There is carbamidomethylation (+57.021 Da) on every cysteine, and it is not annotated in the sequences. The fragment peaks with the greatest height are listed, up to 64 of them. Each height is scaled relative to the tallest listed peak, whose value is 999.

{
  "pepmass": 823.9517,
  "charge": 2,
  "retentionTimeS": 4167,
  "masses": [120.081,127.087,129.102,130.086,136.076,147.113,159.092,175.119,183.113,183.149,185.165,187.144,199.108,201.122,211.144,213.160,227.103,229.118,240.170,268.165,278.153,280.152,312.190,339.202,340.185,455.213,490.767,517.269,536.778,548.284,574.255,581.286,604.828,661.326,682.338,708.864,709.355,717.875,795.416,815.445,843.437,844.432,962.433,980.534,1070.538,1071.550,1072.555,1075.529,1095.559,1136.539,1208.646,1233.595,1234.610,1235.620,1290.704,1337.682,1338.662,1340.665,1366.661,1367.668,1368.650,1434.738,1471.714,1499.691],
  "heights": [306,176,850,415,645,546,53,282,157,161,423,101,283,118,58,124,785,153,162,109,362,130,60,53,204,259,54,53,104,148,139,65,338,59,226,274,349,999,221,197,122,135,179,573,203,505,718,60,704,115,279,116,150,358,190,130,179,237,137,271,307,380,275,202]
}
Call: VIPELN(deam)GKLTGMAFR
P(correct): 99%
Mods: deamidation on N6 | Theoretical neutral mass: 1645.8862 Da | Precursor mass error: +1.6 ppm | Protein: Glyceraldehyde-3-phosphate dehydrogenase (DPMN_123012, A0A9D4GTI0) | Position in protein: 220-234 | Organism: Dreissena polymorpha | Observed mass: 1645.889 Da
Annotation:
717.875  y13++
1095.559  y10
980.534  y9
185.165  a2
1434.738  y13
709.355  y13-NH3++
604.828  y11++
120.081  imm F
175.119  y1
1208.646  y11
708.864  y13-H2O++
455.213  internal-PELN(deam)
682.338  y6
795.416  y7
340.185  internal-IPE
548.284  y10++
1337.682  y12
213.160  b2
581.286  y5
490.767  y9++

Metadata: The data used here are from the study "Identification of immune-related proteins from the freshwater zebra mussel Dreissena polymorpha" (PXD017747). Species sampled: Dreissena polymorpha. For digestion, trypsin was used. Acquisition was done on Q Exactive HF.